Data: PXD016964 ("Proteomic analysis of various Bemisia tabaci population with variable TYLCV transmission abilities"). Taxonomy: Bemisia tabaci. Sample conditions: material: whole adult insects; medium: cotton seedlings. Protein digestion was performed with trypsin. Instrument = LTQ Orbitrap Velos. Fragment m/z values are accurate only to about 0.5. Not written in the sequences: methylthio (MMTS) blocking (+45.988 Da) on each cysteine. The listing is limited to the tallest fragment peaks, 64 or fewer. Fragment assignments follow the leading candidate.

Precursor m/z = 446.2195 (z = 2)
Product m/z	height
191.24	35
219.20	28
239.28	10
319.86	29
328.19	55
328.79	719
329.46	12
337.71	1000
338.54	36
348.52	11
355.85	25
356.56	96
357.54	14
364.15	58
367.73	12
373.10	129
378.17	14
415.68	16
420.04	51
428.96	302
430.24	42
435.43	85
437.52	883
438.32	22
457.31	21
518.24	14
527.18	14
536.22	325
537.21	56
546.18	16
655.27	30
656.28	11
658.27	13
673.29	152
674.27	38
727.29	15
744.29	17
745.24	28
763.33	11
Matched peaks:
435.43	y4
536.22	y5 +T
673.29	y6 +H
219.20	b2 +FA
457.31	b4 +HT
745.24	b7 +SNS
655.27	y6-H2O
191.24	a2
328.19	a3
373.10	b7++ or y7++
437.52	precursor-H2O++
537.21	y5 isotope
674.27	y6 isotope
Plausible peptides:
* FAHTSNSK - very strong
PTMs: none; Calculated mass: 890.4246 Da; Intensity explained: 42%; Cleavages seen: 4 of 7; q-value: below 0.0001; Taxon: Bemisia tabaci